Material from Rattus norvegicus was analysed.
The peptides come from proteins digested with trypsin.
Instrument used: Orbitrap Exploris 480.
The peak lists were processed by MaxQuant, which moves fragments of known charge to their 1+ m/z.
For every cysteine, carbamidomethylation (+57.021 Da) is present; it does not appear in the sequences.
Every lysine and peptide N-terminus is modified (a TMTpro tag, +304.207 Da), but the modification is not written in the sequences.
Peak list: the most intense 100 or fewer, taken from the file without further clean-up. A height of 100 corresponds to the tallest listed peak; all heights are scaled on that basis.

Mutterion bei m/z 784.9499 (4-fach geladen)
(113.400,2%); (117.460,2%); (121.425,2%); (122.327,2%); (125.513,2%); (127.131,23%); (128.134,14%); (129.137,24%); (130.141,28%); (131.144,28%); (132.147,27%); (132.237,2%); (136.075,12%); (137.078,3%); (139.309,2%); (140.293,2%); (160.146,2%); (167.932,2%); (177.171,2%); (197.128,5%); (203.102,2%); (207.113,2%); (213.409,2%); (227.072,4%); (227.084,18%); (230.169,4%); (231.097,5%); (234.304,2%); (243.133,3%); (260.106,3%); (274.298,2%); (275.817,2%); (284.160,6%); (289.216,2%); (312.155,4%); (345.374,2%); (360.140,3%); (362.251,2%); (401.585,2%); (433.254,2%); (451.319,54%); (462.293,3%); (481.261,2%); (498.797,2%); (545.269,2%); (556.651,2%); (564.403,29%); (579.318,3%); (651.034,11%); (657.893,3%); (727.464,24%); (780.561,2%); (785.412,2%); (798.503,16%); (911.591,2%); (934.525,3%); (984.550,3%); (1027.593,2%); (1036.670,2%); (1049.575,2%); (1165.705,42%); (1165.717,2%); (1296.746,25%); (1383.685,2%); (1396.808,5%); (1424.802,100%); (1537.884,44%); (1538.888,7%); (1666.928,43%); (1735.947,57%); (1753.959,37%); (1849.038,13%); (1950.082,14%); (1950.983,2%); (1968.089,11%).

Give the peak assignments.
451.32 is y1+, 564.40 is y2+, 727.46 is y3+, 798.50 is y4+, 911.59 is y5+, 462.29 is b3++, 1036.67 is b4+, 1165.71 is b5+, 1296.75 is b6+, 1424.80 is b7+, 1537.88 is b8+, 1666.93 is b9+, 1753.96 is b10+, 1968.09 is b12+, 984.55 is b12++, 1735.95 is b10-H2O+, 1849.04 is b11-H2O+, 1950.08 is b12-H2O+, 780.56 is a2+, 1396.81 is a7+, 203.10 is TE-CO internal, 231.10 is TE internal, 243.13 is LE internal, 260.11 is MQ internal, 360.14 is TEE internal, 136.08 is immonium Y, 127.13 is reporter, 128.13 is reporter, 129.14 is reporter, 130.14 is reporter, 131.14 is reporter, 132.15 is reporter, 137.08 is immonium Y isotope, 1538.89 is b8+ isotope

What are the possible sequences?
1) KADLEMQIESLTEELAYLK - 99%

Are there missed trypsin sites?
1, on the C-terminal side of K1.

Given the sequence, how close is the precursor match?
Against the calculated m/z of 784.9462, the error is +4.7 ppm.

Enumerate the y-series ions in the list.
y1, y2, y3, y4 and y5.